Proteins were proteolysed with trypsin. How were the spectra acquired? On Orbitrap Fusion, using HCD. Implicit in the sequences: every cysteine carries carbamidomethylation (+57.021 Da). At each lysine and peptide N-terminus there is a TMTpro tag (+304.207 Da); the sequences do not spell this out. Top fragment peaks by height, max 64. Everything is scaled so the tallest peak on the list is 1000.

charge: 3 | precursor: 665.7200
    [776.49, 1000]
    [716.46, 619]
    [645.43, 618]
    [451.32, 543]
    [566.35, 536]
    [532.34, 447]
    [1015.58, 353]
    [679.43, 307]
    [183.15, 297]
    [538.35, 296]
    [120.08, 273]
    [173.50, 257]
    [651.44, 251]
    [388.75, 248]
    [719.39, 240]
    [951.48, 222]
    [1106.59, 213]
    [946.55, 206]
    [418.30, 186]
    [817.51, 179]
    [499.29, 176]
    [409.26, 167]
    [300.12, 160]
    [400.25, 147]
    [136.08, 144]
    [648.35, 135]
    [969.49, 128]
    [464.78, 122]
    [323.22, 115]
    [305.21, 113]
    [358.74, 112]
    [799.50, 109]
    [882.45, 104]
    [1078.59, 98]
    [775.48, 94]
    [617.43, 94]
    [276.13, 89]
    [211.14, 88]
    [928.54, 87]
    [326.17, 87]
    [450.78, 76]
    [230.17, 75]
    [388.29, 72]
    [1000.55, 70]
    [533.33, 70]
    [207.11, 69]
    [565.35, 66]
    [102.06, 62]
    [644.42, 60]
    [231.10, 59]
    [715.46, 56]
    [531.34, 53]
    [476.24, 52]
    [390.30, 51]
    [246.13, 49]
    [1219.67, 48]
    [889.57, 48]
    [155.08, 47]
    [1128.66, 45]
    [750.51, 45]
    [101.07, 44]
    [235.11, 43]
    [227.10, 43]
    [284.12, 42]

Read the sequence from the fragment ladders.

Charge 3+ and m/z 665.7200 put the neutral mass of the precursor at 1994.138 Da.

y series, C-terminal residue first, counted from water plus a proton (19.018):
y1 451.32: +432.30 = K(+304.21)
y2 566.35: +115.03 = D
y3 679.43: +113.08 = L/I
y4 776.49: +97.06 = P
y5 889.57: +113.08 = L/I
From the final y ion to the whole peptide (MH+): 1105.58 = an open gap

b series, N-terminal residue first, counted from a proton (1.007):
b1 418.30: +417.29 = L/I with the terminal +304.21
b2 532.34: +114.04 = N
b3 645.43: +113.09 = L/I
b4 716.46: +71.03 = A
b5 817.51: +101.05 = T
b6 946.55: +129.04 = E
b7 1106.59: +160.04 = C(+57.02)
b8 1219.67: +113.08 = L/I

The matched sequence, LNIATECLPLDK, has a theoretical mass of 1994.137 Da. Telling L from I takes more than these masses.

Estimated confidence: firm, 99%
Peak assignments: y1+ +K 451.32, y2+ +D 566.35, y3+ +L 679.43, y4+ +P 776.49, y4++ 388.75, y5+ +L 889.57, b1+ +L 418.30, b2+ +N 532.34, b3+ +I 645.43, b4+ +A 716.46, b5+ +T 817.51, b6+ +E 946.55, b7+ +C 1106.59, b8+ +L 1219.67, b5-H2O+ 799.50, b6-H2O+ 928.54, a1+ 390.30, a3+ 617.43, a7+ 1078.59, internal LP-CO 183.15, internal LP 211.14, internal TE 231.10, internal PLD 326.17, imm(E) 102.06, tag ion 305.21